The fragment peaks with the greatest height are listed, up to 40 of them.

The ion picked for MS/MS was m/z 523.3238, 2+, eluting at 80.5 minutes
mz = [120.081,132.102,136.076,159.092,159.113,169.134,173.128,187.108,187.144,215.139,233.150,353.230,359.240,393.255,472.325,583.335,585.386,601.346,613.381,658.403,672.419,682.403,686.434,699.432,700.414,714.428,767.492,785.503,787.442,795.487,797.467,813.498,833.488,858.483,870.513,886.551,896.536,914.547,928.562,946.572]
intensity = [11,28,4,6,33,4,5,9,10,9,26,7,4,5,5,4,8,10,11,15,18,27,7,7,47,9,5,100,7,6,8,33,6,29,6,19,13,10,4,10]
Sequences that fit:
1. VPRLFSLTL (very strong, 99%)
Mods: none | Chemical formula: C50H84N12O12 | Calculated mass: 1044.6332 Da | Bond coverage: 6 of 8 | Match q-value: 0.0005 | Protein match: Phosphofurin acidic cluster sorting protein 1 (PACS1, Q6VY07) | Position in protein: 117-125 | Species: Homo sapiens | Order not shown by the fragments: P2-R3, L4-F5
Assigned peaks: imm. F (120.081) | y1 (132.102) | a2 (169.134) | y2-18 (215.139) | y2 (233.150) | b3 (353.230) | a5 (585.386) | int PRLFS (601.346) | b5 (613.381) | a6 (672.419) | b6-18 (682.403) | b6 (700.414) | int PRLFSL (714.428) | a7 (785.503) | b7-18 (795.487) | b7 (813.498) | a8 (886.551) | b8-18 (896.536) | b8 (914.547) | y8-18 (928.562) | y8 (946.572)

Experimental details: Species: Homo sapiens. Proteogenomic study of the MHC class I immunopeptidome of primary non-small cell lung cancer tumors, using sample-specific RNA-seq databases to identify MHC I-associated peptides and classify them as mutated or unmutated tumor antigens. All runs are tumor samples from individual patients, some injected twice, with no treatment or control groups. Sample conditions: material: lung tumor tissue; clinical group: non-small cell lung carcinoma; extract: MHC class I immunoprecipitation (W6/32), eluted peptides. No protease was used to prepare these peptides. The instrument used was orbitrap.